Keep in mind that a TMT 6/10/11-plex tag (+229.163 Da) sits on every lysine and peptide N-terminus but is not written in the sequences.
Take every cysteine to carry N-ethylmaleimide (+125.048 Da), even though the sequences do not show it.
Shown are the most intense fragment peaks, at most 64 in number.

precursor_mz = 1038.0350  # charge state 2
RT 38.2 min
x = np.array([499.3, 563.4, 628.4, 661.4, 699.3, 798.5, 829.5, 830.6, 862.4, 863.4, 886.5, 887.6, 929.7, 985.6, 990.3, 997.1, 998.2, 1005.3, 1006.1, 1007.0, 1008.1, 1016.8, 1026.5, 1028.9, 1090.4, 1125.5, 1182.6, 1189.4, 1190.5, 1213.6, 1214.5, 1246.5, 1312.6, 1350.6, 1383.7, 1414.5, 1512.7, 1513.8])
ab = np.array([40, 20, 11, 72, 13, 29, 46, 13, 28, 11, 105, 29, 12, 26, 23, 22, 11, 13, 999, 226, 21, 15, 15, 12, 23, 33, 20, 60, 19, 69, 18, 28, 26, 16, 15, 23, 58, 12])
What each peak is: 661.4 [y4], 829.5 [y6], 886.5 [y7], 985.6 [y8], 1213.6 [y9], 1312.6 [y10], 1512.7 [y12], 563.4 [b3], 862.4 [b6], 1090.4 [b7], 1189.4 [b8], 1246.5 [b9], 1414.5 [b11], 830.6 [y6 M+1], 863.4 [b6 M+1], 887.6 [y7 M+1], 1190.5 [b8 M+1], 1214.5 [y9 M+1], 1513.8 [y12 M+1]
First choice: M(+15.99)ADEAVCVGPAPTSK, very strong, 99%
Mods: oxidation on M1
Error: +3.6 ppm
Share of listed intensity explained: 31%
Bond coverage: 7 of 14
Order not shown by the fragments: M1-D3, E4-A5, P10-A11, P12-K15

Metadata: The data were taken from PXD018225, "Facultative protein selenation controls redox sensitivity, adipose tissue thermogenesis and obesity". Species sampled: Mus musculus. Protease for the digest: trypsin. Fragmentation by CID; spectra measured on LTQ Orbitrap Velos. Fragments were measured at unit resolution, so match them within 0.5 m/z.